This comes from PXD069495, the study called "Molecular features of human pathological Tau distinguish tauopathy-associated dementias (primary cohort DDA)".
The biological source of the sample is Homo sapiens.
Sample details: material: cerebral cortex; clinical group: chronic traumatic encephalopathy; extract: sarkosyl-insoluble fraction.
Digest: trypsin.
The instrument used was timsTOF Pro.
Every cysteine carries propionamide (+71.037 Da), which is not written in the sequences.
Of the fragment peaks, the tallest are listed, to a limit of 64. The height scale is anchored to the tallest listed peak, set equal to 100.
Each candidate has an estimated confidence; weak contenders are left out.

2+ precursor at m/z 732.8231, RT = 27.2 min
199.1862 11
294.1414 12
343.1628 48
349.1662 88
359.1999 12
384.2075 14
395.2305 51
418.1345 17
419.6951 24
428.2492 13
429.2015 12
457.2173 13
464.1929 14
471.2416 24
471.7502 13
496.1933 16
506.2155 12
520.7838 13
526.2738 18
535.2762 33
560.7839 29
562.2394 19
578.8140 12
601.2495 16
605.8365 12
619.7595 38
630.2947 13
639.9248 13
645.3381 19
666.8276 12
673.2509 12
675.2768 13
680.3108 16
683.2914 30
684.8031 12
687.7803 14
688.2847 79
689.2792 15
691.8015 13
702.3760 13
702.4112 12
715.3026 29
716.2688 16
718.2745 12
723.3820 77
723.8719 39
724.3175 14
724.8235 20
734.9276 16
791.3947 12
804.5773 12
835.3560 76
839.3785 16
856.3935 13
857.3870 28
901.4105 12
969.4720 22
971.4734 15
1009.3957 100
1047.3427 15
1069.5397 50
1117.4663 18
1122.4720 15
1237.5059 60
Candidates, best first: {"VQDICFSHDCR": "firm, 99%"}
Precursor mass error: +2.1 ppm
Bonds covered: 9 of 10
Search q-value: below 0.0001
Source protein: BCAS3 microtubule associated cell migration factor (BCAS3, Q9H6U6)
Position in protein: 408-418
Taxon: Homo sapiens
Assignments:
343.1628 → b3
349.1662 → y2
464.1929 → y3
496.1933 → y7-H2O++
601.2495 → y4
630.2947 → b5
683.2914 → y10++
688.2847 → y5
724.3175 → precursor-NH3++
724.8235 → precursor-NH3++ iso1
835.3560 → y6
1009.3957 → y7
1122.4720 → y8
1237.5059 → y9